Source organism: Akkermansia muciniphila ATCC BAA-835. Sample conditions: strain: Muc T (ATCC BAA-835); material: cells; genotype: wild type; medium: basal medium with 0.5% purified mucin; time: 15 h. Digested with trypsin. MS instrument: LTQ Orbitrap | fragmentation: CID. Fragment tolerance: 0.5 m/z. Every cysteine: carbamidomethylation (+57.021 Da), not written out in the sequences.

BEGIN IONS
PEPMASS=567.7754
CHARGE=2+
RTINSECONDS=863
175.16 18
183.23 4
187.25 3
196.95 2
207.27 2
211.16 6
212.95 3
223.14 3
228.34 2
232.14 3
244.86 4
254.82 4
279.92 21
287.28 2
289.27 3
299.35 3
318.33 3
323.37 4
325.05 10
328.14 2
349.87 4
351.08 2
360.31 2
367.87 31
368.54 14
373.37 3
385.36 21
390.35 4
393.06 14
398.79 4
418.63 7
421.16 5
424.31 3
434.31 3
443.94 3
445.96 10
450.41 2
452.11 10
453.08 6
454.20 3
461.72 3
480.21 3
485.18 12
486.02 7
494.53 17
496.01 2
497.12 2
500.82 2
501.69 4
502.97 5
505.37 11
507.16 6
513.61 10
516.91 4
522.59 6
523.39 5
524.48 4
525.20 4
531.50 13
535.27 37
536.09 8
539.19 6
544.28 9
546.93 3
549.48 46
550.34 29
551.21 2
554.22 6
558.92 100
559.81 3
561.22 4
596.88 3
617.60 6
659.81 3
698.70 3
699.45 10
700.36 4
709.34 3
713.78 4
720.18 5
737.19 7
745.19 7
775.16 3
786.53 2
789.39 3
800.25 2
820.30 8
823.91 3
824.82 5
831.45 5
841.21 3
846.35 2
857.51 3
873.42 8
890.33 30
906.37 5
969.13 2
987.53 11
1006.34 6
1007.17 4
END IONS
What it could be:
* FPGVDNDKDK (95%)
Error: +0.8 ppm | Intensity explained: 28% | Bonds covered: 6 of 9 | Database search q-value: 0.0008 | From protein: Tetratricopeptide TPR_2 repeat protein (Amuc_0544, B2UP12) | Taxon: Akkermansia muciniphila | Measured neutral mass: 1133.536 Da | Stretches of unproven order: G3-V4, D5-N6, D9-K10
Ions assigned:
m/z 558.92: p-H2O^2
m/z 367.87: y_6^2
m/z 890.33: y_8
m/z 494.53: y_9^2
m/z 505.37: y_4
m/z 987.53: y_9
m/z 445.96: y_8^2
m/z 873.42: b_8
m/z 390.35: y_3